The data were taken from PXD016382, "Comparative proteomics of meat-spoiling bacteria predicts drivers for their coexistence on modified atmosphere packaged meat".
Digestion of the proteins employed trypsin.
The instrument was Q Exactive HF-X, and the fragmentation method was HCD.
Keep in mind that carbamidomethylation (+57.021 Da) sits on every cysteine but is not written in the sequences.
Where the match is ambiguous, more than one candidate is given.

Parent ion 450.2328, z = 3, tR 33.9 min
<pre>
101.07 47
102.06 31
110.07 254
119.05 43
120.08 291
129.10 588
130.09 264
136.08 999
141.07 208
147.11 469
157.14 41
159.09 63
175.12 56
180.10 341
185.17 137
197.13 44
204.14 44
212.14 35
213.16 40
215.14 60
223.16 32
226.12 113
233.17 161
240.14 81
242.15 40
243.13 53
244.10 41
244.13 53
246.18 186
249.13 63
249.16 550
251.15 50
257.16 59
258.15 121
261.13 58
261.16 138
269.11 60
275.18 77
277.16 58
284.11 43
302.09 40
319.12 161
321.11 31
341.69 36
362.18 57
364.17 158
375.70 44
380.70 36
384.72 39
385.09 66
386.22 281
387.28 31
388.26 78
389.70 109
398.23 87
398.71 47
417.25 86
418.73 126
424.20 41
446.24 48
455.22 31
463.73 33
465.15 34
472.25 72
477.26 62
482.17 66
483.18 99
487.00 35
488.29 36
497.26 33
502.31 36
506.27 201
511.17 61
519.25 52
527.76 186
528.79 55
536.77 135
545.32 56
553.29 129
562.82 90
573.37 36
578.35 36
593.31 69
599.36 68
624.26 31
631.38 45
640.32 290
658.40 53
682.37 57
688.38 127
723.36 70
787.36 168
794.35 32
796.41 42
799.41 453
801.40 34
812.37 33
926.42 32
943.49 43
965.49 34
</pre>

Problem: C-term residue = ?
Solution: Lysine (K).

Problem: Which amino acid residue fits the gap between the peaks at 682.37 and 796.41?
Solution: Spacing 114.04 -> asparagine (N), residue mass 114.04.

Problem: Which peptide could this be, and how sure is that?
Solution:
- YIEFNHQGVNK, probability 0.99

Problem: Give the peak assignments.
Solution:
- y1, 147.11
- y2, 261.16
- y4, 417.25
- y5, 545.32
- y6, 682.37
- y6++, 341.69
- y7, 796.41
- y7++, 398.71
- y8, 943.49
- y8++, 472.25
- y9++, 536.77
- y10++, 593.31
- b2, 277.16
- y1-H2O, 129.10
- y1-NH3, 130.09
- y2-NH3, 244.13
- y8-NH3++, 463.73
- y9-H2O++, 527.76
- b6-NH3, 787.36
- a2, 249.16
- imm. Q, 101.07
- imm. E, 102.06
- imm. H, 110.07
- imm. F, 120.08
- imm. Y, 136.08
Probably co-isolated: IM[Oxidation]YICGK/2 at m/z 450.73, with y2 204.14, b2 261.13, y3 364.17, b3 424.20, y4 477.26, y5 640.32